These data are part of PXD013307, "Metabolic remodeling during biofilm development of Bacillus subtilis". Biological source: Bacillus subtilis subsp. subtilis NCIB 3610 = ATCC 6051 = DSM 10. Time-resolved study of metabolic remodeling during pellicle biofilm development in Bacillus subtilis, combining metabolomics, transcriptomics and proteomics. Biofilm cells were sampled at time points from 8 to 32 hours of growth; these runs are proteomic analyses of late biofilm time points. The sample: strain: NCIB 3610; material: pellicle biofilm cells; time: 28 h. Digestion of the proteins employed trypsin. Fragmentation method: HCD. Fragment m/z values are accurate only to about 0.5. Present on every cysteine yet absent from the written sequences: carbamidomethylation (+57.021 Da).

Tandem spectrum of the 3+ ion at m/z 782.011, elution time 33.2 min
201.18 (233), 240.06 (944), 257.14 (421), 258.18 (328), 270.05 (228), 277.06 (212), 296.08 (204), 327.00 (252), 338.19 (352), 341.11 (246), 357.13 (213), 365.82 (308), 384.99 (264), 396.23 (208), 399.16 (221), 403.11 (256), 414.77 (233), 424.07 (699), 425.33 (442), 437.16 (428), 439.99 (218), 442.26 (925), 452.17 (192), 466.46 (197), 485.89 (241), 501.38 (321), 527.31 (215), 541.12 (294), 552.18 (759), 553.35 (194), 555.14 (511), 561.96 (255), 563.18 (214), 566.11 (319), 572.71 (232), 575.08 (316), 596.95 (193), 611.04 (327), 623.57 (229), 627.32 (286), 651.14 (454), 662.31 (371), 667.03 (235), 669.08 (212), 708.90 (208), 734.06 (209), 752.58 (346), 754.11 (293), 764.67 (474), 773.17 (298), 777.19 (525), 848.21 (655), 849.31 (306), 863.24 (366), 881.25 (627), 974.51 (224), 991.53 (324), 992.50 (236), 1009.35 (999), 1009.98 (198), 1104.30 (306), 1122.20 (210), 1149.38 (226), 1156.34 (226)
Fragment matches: 403.11 y3+, 575.08 b10++, 611.04 b11++, 662.31 y5+, 777.19 y6+, 848.21 y7+, 849.31 y7+ 13C, 1149.38 b10+
Shortlist:
#1 EGNM[Oxidation]SREEAEAYLADMQQQK	90%
Explained intensity: 14%; Observed mass: 2343.011 Da; Order not fixed by the main ion series: E1-E10, Y12-L13, M16-Q17, Q18-K20